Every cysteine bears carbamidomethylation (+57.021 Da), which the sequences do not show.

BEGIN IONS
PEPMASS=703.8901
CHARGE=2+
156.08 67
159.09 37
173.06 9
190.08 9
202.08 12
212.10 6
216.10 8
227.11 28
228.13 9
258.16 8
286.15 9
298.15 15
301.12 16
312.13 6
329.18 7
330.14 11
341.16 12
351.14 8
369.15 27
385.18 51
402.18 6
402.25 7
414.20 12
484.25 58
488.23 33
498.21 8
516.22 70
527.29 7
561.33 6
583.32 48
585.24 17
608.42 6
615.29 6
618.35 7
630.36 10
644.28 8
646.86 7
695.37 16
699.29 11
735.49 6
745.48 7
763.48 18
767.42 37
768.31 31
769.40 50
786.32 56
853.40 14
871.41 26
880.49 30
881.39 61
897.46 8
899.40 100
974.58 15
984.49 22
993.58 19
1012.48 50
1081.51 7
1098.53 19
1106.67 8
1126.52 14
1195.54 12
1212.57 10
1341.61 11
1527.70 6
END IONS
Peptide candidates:
1. DGQLLIHLDLNR 90%
Molecular formula: C61H103N19O19; Share of listed intensity explained: 13%; Bonds covered: 7 of 11; Source protein: Putative helicase MOV-10 (Mov10, P23249); Protein's organism: Mus musculus; Neutral mass: 1405.766 Da; Stretches of unproven order: D1-G2, L8-D9, L10-R12
Peak identities: 402.25 = y3; 630.36 = y5; 767.42 = y6; 880.49 = y7; 993.58 = y8; 1106.67 = y9; 173.06 = b2; 301.12 = b3; 414.20 = b4; 527.29 = b5; 695.37 = precursor-NH3(2+)

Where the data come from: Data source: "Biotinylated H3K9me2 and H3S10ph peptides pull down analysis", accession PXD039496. Sample species: Mus musculus. Proteins were subjected to digestion with trypsin. Instrument = Orbitrap Fusion Lumos. These are deconvoluted peaks, so an ion of higher charge, the precursor included, can appear at its 1+ m/z.